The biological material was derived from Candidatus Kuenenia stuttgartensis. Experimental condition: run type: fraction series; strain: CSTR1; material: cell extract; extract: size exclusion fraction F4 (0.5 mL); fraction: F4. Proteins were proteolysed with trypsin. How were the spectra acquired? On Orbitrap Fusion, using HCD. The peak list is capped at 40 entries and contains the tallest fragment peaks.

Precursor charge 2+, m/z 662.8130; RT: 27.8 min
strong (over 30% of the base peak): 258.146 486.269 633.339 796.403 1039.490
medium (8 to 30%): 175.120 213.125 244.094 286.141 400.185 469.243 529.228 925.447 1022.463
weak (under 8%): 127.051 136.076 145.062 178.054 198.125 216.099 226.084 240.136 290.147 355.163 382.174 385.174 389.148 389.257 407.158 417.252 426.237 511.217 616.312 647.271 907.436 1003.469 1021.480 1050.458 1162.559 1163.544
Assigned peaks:
175.120  y1 +R
290.147  y2 +D
486.269  y4 +PV
633.339  y5 +F
796.403  y6 +Y
925.447  y7 +E
1039.490  y8 +N
286.141  b2 +[Carbamidomethyl]-DI
400.185  b3 +N
529.228  b4 +E
469.243  y4-NH3
616.312  y5-NH3
907.436  y7-H2O
1021.480  y8-H2O
1022.463  y8-NH3
382.174  b3-H2O
511.217  b4-H2O
145.062  a1
258.146  a2
216.099  internal-NE-CO
226.084  internal-NE-H2O
244.094  internal-NE
389.148  internal-NEY-H2O
407.158  internal-NEY
136.076  Y immonium
Leading candidate: [Carbamidomethyl]-DINEYFPVDR
Assignment confidence: 55%
Competing matches: D[Carbamidomethyl]INEYFPVDR, 10%
The site of the modification is ambiguous.
Observed mass: 1323.611 Da